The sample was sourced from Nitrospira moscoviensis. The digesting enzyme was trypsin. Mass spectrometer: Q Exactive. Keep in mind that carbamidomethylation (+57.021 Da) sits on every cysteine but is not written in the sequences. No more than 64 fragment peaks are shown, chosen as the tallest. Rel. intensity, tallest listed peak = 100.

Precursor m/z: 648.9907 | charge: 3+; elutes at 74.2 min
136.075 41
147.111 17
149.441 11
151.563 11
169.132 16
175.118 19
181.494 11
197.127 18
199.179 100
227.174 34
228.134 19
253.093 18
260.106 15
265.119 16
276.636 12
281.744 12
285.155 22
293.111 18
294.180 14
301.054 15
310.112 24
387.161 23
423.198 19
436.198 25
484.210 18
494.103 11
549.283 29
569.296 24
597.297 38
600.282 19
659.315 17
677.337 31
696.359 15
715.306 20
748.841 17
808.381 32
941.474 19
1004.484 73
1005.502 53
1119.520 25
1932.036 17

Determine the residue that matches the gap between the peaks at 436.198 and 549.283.
Peak-to-peak difference 113.085; matches leucine or isoleucine (L/I), residue mass 113.084.

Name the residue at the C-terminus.
R (arginine).

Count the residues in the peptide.
16 residues long.

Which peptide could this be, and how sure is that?
LLYELGHDPVMQLTCR
Match probability: 0.99

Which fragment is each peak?
136.075 [imm Y], 169.132 [internal PV-CO], 175.118 [y(1)], 197.127 [internal PV], 199.179 [a(2)], 227.174 [b(2)], 253.093 [internal HD], 260.106 [internal MQ], 265.119 [internal YE-CO], 293.111 [internal YE], 310.112 [internal GHD], 423.198 [internal LGHD], 436.198 [y(3)], 549.283 [y(4)], 569.296 [b(10) 2+], 659.315 [y(5)-H2O], 677.337 [y(5)], 808.381 [y(6)], 941.474 [b(8)], 1004.484 [y(8)], 1119.520 [y(9)]
Likely also present: DRDPIVSTDVGQHQMWAAQYFK/4 at m/z 648.81, with 147.111 [y(1)], 294.180 [y(2)], 387.161 [b(3)], 484.210 [b(4)], 597.297 [b(5)], 696.359 [b(6)]